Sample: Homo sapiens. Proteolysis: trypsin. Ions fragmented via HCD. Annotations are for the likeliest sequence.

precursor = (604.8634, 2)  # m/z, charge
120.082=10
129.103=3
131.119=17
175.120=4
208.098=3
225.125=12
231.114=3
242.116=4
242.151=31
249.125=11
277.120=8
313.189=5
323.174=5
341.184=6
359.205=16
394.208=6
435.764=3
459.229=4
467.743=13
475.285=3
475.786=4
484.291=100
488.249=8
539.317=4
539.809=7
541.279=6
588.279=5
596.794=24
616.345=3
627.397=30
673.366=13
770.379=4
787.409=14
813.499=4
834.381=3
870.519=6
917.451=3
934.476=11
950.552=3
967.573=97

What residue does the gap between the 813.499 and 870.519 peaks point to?
A residue mass of 57.021, that of glycine (G), matches the observed gap of 57.020.

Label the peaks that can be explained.
175.12 y1 +R
627.40 y5
813.50 y7 +SV
870.52 y8 +G
435.76 y8^2
967.57 y9 +P
484.29 y9^2
242.15 b2 +LQ
950.55 y9-NH3
475.29 y9-H2O^2
539.32 y10-H2O^2
539.81 y10-NH3^2
225.13 b2-NH3
242.12 PGS internal
341.18 PGSV internal

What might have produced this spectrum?
LQPGSVPKINR - 0.99

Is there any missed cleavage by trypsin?
1, C-terminal to K8.

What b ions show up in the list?
b2.

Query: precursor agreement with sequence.
m/z (calc) = 604.8591; error = +7.1 ppm.

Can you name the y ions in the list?
y1, y5, y7, y8 and y9.